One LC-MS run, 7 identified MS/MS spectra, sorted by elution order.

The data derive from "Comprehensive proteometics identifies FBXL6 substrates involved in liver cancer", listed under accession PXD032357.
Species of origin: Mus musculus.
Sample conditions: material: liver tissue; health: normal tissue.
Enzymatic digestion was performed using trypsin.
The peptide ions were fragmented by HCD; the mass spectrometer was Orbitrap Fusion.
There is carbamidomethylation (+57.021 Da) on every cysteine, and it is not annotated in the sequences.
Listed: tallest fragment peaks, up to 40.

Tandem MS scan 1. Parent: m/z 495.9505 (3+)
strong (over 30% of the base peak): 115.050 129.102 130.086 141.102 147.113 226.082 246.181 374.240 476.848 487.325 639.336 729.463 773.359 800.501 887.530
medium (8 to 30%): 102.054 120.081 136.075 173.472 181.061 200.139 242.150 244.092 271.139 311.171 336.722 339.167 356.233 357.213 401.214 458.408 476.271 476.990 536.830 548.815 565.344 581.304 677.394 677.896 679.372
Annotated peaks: y4 (487.325) | y7 (887.530) | y1-H2O (129.102) | y1 (147.113) | y5 (729.463) | y2 (246.181) | y6 (800.501) | y1-NH3 (130.086) | b2-H2O (226.082) | y3 (374.240) | y3-H2O (356.233) | y3-NH3 (357.213) | K[+114.0429]SA internal (401.214) | y8++ (565.344) | b2 (244.092) | b3-H2O (339.167) | a1 (102.054) | IQ internal (242.150) | b4-H2O (581.304)
Best hit: ENLK[+114.0429]SAK[+114.0429]IQVK
How sure: 0.90
Calculated mass: 1484.8311 Da
Precursor mass error: -1.0 ppm
Protein: 4-hydroxyphenylpyruvate dioxygenase (Hpd, P49429)
Order not shown by the fragments: E1-N2

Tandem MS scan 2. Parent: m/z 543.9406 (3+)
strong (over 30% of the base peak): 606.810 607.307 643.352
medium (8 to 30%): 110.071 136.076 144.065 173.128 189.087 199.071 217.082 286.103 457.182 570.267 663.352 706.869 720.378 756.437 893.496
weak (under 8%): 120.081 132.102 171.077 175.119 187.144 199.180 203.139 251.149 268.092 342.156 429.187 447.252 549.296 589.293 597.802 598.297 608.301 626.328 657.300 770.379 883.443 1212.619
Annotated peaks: y4 (643.352) | y9++ isotope (607.307) | y9++ (606.810) | a2 (189.087) | y5 (756.437) | y11++ (706.869) | b3-H2O (286.103) | N[+0.9840]GFH internal (457.182) | y10++ (663.352) | b2-H2O (199.071) | y6 (893.496) | b2 (217.082) | immonium H (110.071) | y8++ (549.296) | y6++ (447.252) | immonium F (120.081) | y1 (175.119) | y9 (1212.619) | y4-NH3 (626.328) | GFH internal (342.156) | y9-NH3++ (598.297) | HI internal (251.149) | y9-H2O++ (597.802)
Best hit: DTSLN[+0.9840]GFHIPK[+114.0429]ER with an M+1 precursor
How sure: 0.90
Calculated mass: 1627.7954 Da
Protein: Cytochrome P450 1A2 (Cyp1a2, P00186)
Order not shown by the fragments: D1-T2, G6-F7, P10-E12

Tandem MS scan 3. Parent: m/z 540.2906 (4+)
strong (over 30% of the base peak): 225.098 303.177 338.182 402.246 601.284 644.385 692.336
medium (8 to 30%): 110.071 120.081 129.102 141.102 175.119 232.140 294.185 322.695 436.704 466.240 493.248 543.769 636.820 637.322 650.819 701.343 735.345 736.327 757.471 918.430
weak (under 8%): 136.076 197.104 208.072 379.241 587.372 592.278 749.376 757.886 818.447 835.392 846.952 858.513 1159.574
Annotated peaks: y4 (402.246) | b11++ (601.284) | b2 (225.098) | y5 (644.385) | y3 (303.177) | b13-H2O++ (692.336) | b3 (338.182) | b4 (466.240) | b12++ (650.819) | y6 (757.471) | b13++ (701.343) | b8++ (436.704) | y2 (232.140) | y5++ (322.695) | immonium H (110.071) | y1 (175.119) | b7 (735.345) | b10++ (543.769) | b9++ (493.248) | y15++ (846.952) | y6++ (379.241) | b14++ (757.886) | b11-H2O++ (592.278) | y7 (858.513) | a2 (197.104) | b14-NH3++ (749.376)
Best hit: SHLQPGDHLTDVTLK[+114.0429]VAGR
How sure: 0.99
Calculated mass: 2157.1291 Da
Precursor mass error: +2.0 ppm
Protein: Lysine--tRNA ligase (Kars1, Q99MN1)
Peptide ends: one end was not made by the enzyme
Order not shown by the fragments: S1-H2, P5-D7

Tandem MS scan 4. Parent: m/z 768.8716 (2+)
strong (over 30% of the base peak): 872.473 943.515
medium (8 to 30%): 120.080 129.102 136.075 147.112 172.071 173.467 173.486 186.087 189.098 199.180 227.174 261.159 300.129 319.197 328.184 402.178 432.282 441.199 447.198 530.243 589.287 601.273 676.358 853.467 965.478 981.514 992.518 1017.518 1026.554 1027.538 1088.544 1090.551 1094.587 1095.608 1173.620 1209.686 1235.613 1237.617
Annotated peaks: y8 (872.473) | y9 (943.515) | y10-CH4SO (1026.554) | y10 (1090.551) | PVED internal (441.199) | y11 (1237.617) | b7-CH4SO (601.273) | b4 (300.129) | immonium F (120.080) | y6 (676.358) | y3 (319.197) | GQ internal (186.087) | y11-CH4SO (1173.620) | y1 (147.112) | b5 (447.198) | y4 (432.282) | y1-H2O (129.102) | b3 (172.071)
Best hit: GGGQFM[+15.9949]APVEDITAK
How sure: 0.99
Calculated mass: 1535.7290 Da
Precursor mass error: -0.2 ppm
Protein: Peroxisomal trans-2-enoyl-CoA reductase (Pecr, Q99MZ7)
Peptide ends: one end was not made by the enzyme
Order not shown by the fragments: P8-V9, E10-D11, T13-A14

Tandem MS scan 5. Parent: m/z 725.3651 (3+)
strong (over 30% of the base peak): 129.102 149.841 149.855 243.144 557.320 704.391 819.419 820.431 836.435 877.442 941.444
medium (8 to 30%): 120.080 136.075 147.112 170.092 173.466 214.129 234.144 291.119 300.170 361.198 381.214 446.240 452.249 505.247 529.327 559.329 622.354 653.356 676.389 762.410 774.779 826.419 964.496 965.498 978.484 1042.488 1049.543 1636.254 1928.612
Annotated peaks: b7 (819.419) | b5 (557.320) | b6 (704.391) | y1-H2O (129.102) | y9 (941.444) | y9-CH4SO (877.442) | immonium F (120.080) | a5 (529.327) | y10 (1042.488) | y2 (234.144) | y10-CH4SO (978.484) | y8 (826.419) | b3 (361.198) | y1 (147.112) | y8-CH4SO (762.410) | y6 (622.354) | a6 (676.389) | y3 (381.214) | y4 (452.249) | b2 (214.129)
Best hit: GRFPVFDK[+114.0429]ATN[+0.9840]GM[+15.9949]GLAFSK
How sure: 0.90
Calculated mass: 2173.0626 Da
Precursor mass error: +5.0 ppm
Protein: Cytochrome P450 2C37 (Cyp2c37, P56654)
Order not shown by the fragments: G1-R2, P4-V5, K8-A9, G12-M13, G14-L15

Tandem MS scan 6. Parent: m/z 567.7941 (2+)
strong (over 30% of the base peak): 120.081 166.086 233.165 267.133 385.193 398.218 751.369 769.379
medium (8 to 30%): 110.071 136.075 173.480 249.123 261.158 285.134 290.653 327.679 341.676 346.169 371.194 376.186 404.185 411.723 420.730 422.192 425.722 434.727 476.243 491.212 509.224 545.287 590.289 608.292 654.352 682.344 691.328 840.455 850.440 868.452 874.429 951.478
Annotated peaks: immonium F (120.081) | y2 (267.133) | y1 (166.086) | b3 (398.218) | a2 (233.165) | b6++ (385.193) | b6 (769.379) | b6-H2O (751.369) | HF internal (285.134) | immonium H (110.071) | b5 (682.344) | y5 (590.289) | b6-H2O++ (376.186) | a5 (654.352) | y2-H2O (249.123) | b7-H2O (850.440) | b5++ (341.676) | b4 (545.287) | y7 (874.429) | HFHS internal (509.224) | b7 (868.452) | b7-H2O++ (425.722) | b2 (261.158) | a7 (840.455) | b7++ (434.727) | HFH internal (422.192) | b8-H2O++ (476.243) | b8-H2O (951.478)
Best hit: FLHFHSVTF
How sure: 0.90
Calculated mass: 1133.5658 Da
Precursor mass error: +6.9 ppm
Protein: 4-hydroxyphenylpyruvate dioxygenase (Hpd, P49429)
Peptide ends: one end was not made by the enzyme
Order not shown by the fragments: F1-L2

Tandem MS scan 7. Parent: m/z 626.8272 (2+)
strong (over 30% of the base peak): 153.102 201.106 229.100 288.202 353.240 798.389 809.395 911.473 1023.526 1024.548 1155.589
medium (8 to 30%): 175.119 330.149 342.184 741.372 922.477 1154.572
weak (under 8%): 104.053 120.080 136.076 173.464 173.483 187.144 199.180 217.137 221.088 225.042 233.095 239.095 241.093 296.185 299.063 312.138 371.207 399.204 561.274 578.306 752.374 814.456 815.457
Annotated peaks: y8 (1024.548) | b2 (229.100) | y7 (911.473) | a2 (201.106) | y6 (798.389) | y9 (1155.589) | b3 (342.184) | y1 (175.119) | y5 (741.372) | y4-NH3 (561.274) | immonium Y (136.076) | y4 (578.306) | y3-NH3 (371.207) | immonium M (104.053)
Best hit: PMILGYW[+3.9949]NVR
How sure: 0.90
Calculated mass: 1251.6434 Da
Precursor mass error: -2.8 ppm
Protein: Glutathione S-transferase Mu 1 (Gstm1, P10649)
Order not shown by the fragments: W7-V9